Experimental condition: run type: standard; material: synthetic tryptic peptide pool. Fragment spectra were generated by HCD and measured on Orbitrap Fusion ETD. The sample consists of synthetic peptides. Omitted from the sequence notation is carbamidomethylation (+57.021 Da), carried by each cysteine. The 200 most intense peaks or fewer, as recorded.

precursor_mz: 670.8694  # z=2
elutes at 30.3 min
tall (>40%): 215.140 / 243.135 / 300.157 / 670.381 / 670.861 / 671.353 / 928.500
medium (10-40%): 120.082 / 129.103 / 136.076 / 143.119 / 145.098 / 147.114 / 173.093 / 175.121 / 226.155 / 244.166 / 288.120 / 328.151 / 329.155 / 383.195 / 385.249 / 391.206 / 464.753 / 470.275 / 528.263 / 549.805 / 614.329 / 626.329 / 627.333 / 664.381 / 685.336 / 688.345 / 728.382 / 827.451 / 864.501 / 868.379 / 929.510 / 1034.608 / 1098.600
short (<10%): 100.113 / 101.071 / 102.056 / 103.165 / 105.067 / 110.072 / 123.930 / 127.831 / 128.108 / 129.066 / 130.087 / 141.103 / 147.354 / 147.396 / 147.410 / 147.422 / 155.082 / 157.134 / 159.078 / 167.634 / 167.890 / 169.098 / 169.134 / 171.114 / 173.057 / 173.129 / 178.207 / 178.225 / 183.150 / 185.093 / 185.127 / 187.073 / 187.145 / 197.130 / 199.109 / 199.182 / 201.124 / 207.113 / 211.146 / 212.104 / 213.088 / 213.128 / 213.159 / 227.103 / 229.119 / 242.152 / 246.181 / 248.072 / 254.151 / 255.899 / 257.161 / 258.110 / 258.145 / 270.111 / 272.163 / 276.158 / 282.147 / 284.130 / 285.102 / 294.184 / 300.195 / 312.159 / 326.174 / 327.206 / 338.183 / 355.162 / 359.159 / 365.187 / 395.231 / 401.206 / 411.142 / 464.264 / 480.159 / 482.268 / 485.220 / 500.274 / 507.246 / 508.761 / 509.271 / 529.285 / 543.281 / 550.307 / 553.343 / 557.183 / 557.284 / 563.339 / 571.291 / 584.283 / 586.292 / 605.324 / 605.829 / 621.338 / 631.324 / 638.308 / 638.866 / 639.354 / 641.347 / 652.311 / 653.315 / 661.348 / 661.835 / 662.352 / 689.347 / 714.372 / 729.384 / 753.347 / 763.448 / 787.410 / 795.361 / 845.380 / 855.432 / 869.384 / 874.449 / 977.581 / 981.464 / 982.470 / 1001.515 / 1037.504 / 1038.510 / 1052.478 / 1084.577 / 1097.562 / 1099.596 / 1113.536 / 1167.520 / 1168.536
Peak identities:
* 102.056 = Imm-E
* 110.072 = Imm-H
* 129.103 = y1-H2O
* 130.087 = y1-NH3
* 143.119 = internal GI-CO
* 147.114 = y1
* 159.078 = internal EG-CO
* 171.114 = internal GI
* 173.129 = internal TV-CO
* 187.073 = internal EG
* 201.124 = internal TV
* 215.140 = a2
* 226.155 = y2-H2O
* 243.135 = b2
* 244.166 = y2
* 272.163 = a3
* 282.147 = b3-H2O
* 285.102 = internal HM(ox)
* 300.157 = b3
* 300.195 = internal VTV
* 327.206 = y3-CH4SO
* 338.183 = internal TVH
* 391.206 = y3
* 395.231 = b4-H2O
* 401.206 = internal EGIT
* 464.264 = y4-CH4SO
* 464.753 = y8 2+
* 485.220 = internal TVHM(ox)
* 528.263 = y4
* 549.805 = y10 2+
* 550.307 = y10 2+ isotope
* 563.339 = y5-CH4SO
* 605.324 = y11-H2O 2+
* 605.829 = y11-H2O 2+ isotope
* 614.329 = y11 2+
* 638.866 = prec-CH4SO 2+
* 662.352 = prec-NH3 2+
* 664.381 = y6-CH4SO
* 670.861 = prec 2+
* 671.353 = prec 2+ isotope
* 728.382 = y6
* 729.384 = y6 isotope
* 763.448 = y7-CH4SO
* 827.451 = y7
* 864.501 = y8-CH4SO
* 928.500 = y8
* 929.510 = y8 isotope
* 977.581 = y9-CH4SO
* 1034.608 = y10-CH4SO
* 1097.562 = b10
* 1098.600 = y10
* 1099.596 = y10 isotope
Interpretation: IEGITVTVHM(ox)PK
Confidence: firm, 99%
Mods: oxidation on M10
Precursor mass error: +5.4 ppm
Share of listed intensity explained: 52%
Backbone bonds with an ion: 10 of 11
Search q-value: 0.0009
Neutral mass: 1339.724 Da
Order taken from the database: T7-V8